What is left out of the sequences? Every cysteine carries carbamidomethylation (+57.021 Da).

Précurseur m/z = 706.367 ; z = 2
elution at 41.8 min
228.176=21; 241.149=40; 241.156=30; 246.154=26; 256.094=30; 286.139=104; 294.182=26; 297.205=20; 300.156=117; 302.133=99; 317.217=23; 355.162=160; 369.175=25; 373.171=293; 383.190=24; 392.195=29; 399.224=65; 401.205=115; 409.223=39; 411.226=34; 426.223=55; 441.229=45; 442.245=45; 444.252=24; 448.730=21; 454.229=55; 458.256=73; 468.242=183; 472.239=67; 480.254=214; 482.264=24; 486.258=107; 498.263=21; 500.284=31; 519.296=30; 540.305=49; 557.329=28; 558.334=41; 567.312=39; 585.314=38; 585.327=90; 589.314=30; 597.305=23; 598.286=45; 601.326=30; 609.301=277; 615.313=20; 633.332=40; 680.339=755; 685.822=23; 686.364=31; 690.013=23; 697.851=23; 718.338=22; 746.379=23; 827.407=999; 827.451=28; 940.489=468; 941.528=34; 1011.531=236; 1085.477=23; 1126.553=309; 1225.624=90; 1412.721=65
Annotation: y_2 at 246.154; internal VDA at 286.139; internal DAL at 300.156; internal SVD at 302.133; internal SVDA at 373.171; b_4-H2O at 383.190; y_3-NH3 at 392.195; internal VDAL at 399.224; b_4 at 401.205; y_3 at 409.223; b_5-H2O at 454.229; b_5 at 472.239; y_4 at 480.254; a_6 at 557.329; b_6-H2O at 567.312; b_6 at 585.327; y_5 at 609.301; y_6 at 680.339; p-NH3^2+ at 697.851; y_7 at 827.407; y_8 at 940.489; y_9 at 1011.531; y_10 at 1126.553; y_11 at 1225.624
Call: VSVDALFAEAYAR (very high, 99%)
Elemental formula: C64H98N16O20
Calculated mass: 1410.7143 Da
Cleavages seen: 10 of 12
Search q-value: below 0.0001
Protein's organism: Caulobacter vibrioides
Observed mass: 1410.719 Da
Residues whose order the peaks leave open: V1-S2, A12-R13

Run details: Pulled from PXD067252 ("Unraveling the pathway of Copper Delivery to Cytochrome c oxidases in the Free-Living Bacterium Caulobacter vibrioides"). The sample is from Caulobacter vibrioides NA1000. Experimental condition: strain: NA1000; material: whole cells. The proteins had been digested by trypsin. Instrument of acquisition: timsTOF Pro.